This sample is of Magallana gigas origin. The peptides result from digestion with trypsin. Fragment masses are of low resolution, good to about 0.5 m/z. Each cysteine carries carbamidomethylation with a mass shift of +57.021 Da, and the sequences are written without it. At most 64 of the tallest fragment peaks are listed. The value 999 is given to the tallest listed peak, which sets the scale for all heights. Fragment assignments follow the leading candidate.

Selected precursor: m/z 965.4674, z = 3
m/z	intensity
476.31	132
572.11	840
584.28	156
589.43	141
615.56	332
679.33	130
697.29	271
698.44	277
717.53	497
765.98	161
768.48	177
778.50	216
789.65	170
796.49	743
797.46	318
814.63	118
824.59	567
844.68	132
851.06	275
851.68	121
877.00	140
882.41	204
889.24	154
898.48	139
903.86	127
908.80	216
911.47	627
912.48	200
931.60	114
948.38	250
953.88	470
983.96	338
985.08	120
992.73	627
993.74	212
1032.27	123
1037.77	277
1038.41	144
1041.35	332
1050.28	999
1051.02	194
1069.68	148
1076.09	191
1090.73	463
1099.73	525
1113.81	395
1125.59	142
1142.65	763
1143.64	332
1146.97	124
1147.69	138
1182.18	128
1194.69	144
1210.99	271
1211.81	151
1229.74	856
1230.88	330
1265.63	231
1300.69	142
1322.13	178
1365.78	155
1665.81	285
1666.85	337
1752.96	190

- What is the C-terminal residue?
  Residue: lysine (K).

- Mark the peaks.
  476.31 (y4) | 589.43 (y5) | 717.53 (y6) | 931.60 (y8) | 1142.65 (y10) | 572.11 (y10++) | 615.56 (y11++) | 1300.69 (y12) | 765.98 (y14++) | 851.06 (y16++) | 992.73 (y18++) | 1050.28 (y19++) | 1099.73 (y20++) | 584.28 (b5) | 697.29 (b6) | 796.49 (b7) | 911.47 (b8) | 1194.69 (b10) | 1665.81 (b15) | 1752.96 (b16) | 877.00 (b16++) | 1125.59 (y10-NH3) | 679.33 (b6-H2O) | 778.50 (b7-H2O) | 824.59 (b15-H2O++) | 1365.78 (b25-H2O++) | 768.48 (a7) | 1229.74 (y11 or y22++) | 797.46 (b7 13C) | 912.48 (b8 13C) | 1143.64 (y10 13C) | 1666.85 (b15 13C)

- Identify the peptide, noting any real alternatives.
  YASDFIVDPWGLETASPNDVQLQSNK
Certainty: very strong

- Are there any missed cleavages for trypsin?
  No missed sites.

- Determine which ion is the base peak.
  You are looking at y19++ at m/z 1050.28, which corresponds to the last 19 residues (DPWGLETASPNDVQLQSNK), charge 2+.

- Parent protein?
  Transporter (CGI_10011255, K1RLB2), residues 630 to 655.